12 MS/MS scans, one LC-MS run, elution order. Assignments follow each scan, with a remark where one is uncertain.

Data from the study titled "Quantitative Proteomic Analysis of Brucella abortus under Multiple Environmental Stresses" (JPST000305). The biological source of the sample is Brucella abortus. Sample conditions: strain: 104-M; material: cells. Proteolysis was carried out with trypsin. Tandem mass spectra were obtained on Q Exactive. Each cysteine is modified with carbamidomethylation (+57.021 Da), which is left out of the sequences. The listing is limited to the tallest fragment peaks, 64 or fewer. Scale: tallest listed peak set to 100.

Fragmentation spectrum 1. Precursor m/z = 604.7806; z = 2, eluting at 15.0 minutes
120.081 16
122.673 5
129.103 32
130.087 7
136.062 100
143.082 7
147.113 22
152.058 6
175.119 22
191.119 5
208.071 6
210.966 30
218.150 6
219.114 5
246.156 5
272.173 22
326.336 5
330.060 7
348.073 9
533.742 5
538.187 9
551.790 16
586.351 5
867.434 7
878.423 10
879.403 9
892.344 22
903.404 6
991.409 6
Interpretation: AAGSNDPQEVAK, carrying a sodium ion in place of a proton (+21.982 Da) at an undetermined site (40%)
Matched peaks:
147.113,y1
218.150,y2
533.742,y10 2+
143.082,b2
538.187,b6
892.344,b9
991.409,b10
129.103,y1-H2O
130.087,y1-NH3

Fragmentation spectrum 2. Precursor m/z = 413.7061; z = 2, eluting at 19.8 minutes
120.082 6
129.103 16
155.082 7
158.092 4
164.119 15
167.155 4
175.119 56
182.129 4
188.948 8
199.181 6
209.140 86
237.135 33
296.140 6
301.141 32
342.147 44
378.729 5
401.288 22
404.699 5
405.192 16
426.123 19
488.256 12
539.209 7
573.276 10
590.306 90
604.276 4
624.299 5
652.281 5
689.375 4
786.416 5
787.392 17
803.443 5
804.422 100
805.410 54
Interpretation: NSSDIIR with a sodium ion in place of a proton (+21.982 Da) (unlocalised) (90%)
Matched peaks:
175.119,y1
401.288,y3
426.123,b4
539.209,b5
158.092,y1-NH3
404.699,precursor-H2O 2+
405.192,precursor-NH3 2+

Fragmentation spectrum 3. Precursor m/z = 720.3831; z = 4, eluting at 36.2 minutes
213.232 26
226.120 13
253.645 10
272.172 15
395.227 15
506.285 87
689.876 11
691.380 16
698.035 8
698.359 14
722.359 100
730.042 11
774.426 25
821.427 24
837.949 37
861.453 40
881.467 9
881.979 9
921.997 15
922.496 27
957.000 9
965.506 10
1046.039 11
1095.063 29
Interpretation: APQPPVTPPPAAPRPEAPASQVSEPHPR (90%)
Calculated mass: 2877.4886 Da
Precursor error: +5.1 ppm
Bond coverage: 10 of 27
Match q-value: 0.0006
Matched peaks:
272.172,y2
506.285,y4
253.645,y4 2+
722.359,y6
821.427,y7
1046.039,y20 2+
730.042,y21 3+
861.453,y25 3+
691.380,b7
837.949,b17 2+
921.997,b19 2+
965.506,b20 2+
957.000,b20-NH3 2+
226.120,internal PQ
395.227,internal PPVT
922.496,b19 2+ 13C

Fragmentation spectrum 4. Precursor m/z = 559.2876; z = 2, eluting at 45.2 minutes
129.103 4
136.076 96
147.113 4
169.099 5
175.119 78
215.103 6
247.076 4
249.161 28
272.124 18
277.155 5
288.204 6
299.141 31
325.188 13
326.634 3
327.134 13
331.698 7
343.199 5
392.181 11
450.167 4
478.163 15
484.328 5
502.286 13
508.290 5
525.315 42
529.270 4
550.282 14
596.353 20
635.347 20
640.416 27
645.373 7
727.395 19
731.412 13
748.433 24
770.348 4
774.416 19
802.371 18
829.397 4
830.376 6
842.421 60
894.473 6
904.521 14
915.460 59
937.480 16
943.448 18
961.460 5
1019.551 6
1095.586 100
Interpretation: YYEGVPVIR and a sodium ion in place of a proton (+21.982 Da), position not fixed by the fragments (90%)
Matched peaks:
175.119,y1
288.204,y2
484.328,y4
640.416,y6
327.134,b2
478.163,b3
830.376,b7
943.448,b8
774.416,y7-NH3
937.480,y8-NH3
299.141,a2
450.167,a3
802.371,a7
915.460,a8
550.282,precursor-H2O 2+
136.076,Y immonium

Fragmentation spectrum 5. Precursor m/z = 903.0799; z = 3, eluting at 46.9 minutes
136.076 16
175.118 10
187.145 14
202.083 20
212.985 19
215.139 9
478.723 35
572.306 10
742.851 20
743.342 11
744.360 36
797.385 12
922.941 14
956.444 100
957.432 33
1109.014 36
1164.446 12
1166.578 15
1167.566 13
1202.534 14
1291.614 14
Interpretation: SNTGEGGEEPDRFYPLPDGTANPER via the M+2 peak (90%)
Calculated mass: 2704.2001 Da
Bond coverage: 7 of 24
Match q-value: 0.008
Matched peaks:
175.118,y1
744.360,y7
956.444,y9
478.723,y9 2+
1166.578,y11
922.941,y16 2+
1109.014,y20 2+
202.083,b2
136.076,Y immonium

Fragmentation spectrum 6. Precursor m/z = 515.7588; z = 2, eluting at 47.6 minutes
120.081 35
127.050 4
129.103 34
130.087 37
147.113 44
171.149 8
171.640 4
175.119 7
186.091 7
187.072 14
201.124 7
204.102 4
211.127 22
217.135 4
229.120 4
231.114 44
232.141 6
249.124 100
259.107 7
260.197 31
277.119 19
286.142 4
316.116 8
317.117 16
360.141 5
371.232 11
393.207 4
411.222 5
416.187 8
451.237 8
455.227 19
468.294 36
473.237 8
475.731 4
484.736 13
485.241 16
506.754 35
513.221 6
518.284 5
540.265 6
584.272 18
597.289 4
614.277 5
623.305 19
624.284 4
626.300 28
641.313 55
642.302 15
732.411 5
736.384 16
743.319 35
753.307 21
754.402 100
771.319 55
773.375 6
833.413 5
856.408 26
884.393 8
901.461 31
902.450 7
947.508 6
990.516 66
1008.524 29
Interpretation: EFLTEELK and a sodium ion in place of a proton (+21.982 Da), position not fixed by the fragments (90%)
Matched peaks:
147.113,y1
260.197,y2
411.222,y3
540.265,y4
641.313,y5
754.402,y6
901.461,y7
451.237,y7 2+
277.119,b2
771.319,b6
129.103,y1-H2O
130.087,y1-NH3
393.207,y3-H2O
623.305,y5-H2O
624.284,y5-NH3
736.384,y6-H2O
259.107,b2-H2O
473.237,b4-H2O
753.307,b6-H2O
249.124,a2
743.319,a6
506.754,precursor-H2O 2+
120.081,F immonium

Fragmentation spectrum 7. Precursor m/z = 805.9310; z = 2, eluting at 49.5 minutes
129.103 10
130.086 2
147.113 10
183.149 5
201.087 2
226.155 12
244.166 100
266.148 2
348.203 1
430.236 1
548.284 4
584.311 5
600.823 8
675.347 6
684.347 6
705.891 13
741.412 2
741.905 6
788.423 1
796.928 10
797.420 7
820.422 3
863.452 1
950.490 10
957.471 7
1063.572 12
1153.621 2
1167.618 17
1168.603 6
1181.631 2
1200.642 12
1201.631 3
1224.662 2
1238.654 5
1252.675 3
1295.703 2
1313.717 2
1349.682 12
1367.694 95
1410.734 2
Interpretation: none found

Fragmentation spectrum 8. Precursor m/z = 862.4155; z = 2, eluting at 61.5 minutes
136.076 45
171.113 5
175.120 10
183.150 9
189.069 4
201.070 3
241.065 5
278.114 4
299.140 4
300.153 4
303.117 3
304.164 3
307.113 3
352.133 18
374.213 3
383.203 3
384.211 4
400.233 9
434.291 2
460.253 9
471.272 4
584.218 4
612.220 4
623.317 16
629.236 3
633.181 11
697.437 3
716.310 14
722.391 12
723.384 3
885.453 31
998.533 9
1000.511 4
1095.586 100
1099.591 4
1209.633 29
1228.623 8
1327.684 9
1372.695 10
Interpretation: MGYYNPIYVYGVER (99%)
Calculated mass: 1722.8076 Da
Precursor error: +5.1 ppm
Bond coverage: 11 of 13
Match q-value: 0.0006
Matched peaks:
175.120,y1
304.164,y2
460.253,y4
623.317,y5
722.391,y6
885.453,y7
998.533,y8
1095.586,y9
1209.633,y10
1372.695,y11
189.069,b2
352.133,b3
629.236,b5
612.220,b5-NH3
278.114,internal YN
136.076,Y immonium

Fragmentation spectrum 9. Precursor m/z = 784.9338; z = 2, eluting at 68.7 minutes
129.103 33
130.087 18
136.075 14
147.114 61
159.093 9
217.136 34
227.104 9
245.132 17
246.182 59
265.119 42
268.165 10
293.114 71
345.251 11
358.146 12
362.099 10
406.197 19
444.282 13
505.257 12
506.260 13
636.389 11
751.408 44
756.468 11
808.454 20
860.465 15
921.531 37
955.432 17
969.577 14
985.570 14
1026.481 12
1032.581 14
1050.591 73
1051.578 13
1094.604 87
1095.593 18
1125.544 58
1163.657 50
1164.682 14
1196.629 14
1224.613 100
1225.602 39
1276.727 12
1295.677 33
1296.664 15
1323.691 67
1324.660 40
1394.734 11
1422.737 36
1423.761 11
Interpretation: EYLIELGDAVVVVK with a sodium ion in place of a proton (+21.982 Da); the site is not settled (90%)
Matched peaks:
147.114,y1
246.182,y2
345.251,y3
808.454,y8
921.531,y9
1050.591,y10
1163.657,y11
1276.727,y12
293.114,b2
406.197,b3
955.432,b8
1026.481,b9
1125.544,b10
1224.613,b11
1323.691,b12
1422.737,b13
129.103,y1-H2O
130.087,y1-NH3
1032.581,y10-H2O
265.119,a2
136.075,Y immonium

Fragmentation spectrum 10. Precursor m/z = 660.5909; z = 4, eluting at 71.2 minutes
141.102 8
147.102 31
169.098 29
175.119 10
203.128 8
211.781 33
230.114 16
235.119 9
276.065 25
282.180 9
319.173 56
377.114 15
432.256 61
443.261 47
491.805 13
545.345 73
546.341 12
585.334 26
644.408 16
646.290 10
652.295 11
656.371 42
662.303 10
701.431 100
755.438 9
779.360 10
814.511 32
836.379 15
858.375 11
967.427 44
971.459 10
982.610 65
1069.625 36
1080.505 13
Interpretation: TQPHSEVGMLTCDISPAIGVIIGSR via the M+1 peak (99%)
Calculated mass: 2637.3255 Da
Bond coverage: 14 of 24
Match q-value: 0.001
Matched peaks:
175.119,y1
319.173,y3
432.256,y4
545.345,y5
644.408,y6
701.431,y7
814.511,y8
982.610,y10
491.805,y10 2+
1069.625,y11
230.114,b2
779.360,b7
836.379,b8
967.427,b9
1080.505,b10
662.303,b12-H2O 2+
141.102,internal PA-CO
169.098,internal PA
235.119,internal PH
276.065,internal CD
282.180,internal PAI
377.114,internal TCD

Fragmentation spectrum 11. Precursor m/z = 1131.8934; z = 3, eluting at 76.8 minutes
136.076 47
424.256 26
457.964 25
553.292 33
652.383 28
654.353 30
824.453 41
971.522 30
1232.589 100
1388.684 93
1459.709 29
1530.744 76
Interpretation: DIPVGAVGGVSQNDFATYAAAGVTCFGLGSSLYK via the M+1 peak (60%)
Matched peaks:
654.353,y6
824.453,y8
971.522,y9
1232.589,y11
1388.684,y13
1459.709,y14
1530.744,y15
553.292,b6
424.256,internal PVGAV
136.076,Y immonium

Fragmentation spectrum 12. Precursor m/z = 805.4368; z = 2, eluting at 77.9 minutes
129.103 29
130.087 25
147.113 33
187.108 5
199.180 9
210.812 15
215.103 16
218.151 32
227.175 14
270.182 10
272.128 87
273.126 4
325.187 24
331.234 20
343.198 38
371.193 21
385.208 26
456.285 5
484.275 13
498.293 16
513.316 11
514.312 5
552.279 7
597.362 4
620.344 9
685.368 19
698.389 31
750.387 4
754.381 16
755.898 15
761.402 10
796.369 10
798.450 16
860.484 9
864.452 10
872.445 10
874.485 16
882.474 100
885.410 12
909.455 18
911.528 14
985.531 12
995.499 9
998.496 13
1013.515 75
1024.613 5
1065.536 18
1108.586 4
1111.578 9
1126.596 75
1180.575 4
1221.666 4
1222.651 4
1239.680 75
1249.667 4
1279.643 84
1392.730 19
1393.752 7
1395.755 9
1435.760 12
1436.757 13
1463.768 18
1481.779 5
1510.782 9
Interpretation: VDGVLLMPFGLDLAK plus a sodium ion in place of a proton (+21.982 Da), site not determined (90%)
Matched peaks:
147.113,y1
218.151,y2
331.234,y3
882.474,y8
1013.515,y9
1126.596,y10
1239.680,y11
620.344,y11 2+
1395.755,y13
698.389,y13 2+
1510.782,y14
755.898,y14 2+
215.103,b2
272.128,b3
371.193,b4
484.275,b5
597.362,b6
1279.643,b12
1392.730,b13
1463.768,b14
129.103,y1-H2O
130.087,y1-NH3
864.452,y8-H2O
995.499,y9-H2O
1108.586,y10-H2O
1221.666,y11-H2O
1222.651,y11-NH3
187.108,a2
343.198,a4
456.285,a5
1435.760,a14
199.180,internal LL-CO
227.175,internal LL
270.182,internal GVL
385.208,internal DGVL
1436.757,a14 13C